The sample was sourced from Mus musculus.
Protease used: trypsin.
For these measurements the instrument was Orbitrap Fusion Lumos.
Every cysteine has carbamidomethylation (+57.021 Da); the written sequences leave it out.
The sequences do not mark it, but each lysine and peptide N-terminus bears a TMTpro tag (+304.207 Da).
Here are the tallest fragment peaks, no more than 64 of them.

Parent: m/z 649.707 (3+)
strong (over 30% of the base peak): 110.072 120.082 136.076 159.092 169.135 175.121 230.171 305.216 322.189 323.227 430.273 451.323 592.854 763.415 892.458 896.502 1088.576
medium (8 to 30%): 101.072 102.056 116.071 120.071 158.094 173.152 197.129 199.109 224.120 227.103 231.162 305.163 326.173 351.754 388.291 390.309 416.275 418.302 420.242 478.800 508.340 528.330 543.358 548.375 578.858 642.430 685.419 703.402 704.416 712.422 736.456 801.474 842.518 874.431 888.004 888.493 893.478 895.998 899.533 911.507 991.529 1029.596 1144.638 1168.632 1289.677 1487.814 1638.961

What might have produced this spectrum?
{"RVVAEPVELAQEFR": "firm"}

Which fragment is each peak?
- 101.072: Q immonium
- 102.056: E immonium
- 120.082: F immonium
- 158.094: y1-17
- 175.121: y1
- 231.162: b1^2
- 305.163: y2-17
- 305.216: whole tag
- 322.189: y2
- 326.173: internal EPV
- 430.273: b5^2
- 478.800: b6^2
- 528.330: b7^2
- 543.358: b2-17
- 592.854: b8^2
- 642.430: b3-17
- 763.415: y6
- 842.518: b5-17
- 892.458: y7
- 991.529: y8
- 1088.576: y9

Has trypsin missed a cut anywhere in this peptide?
1: after R1.

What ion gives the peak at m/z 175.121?
What appears at m/z 175.121 is y1, namely the last residue (R), charge 1+.

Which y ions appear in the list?
y1, y2, y6, y7, y8 and y9.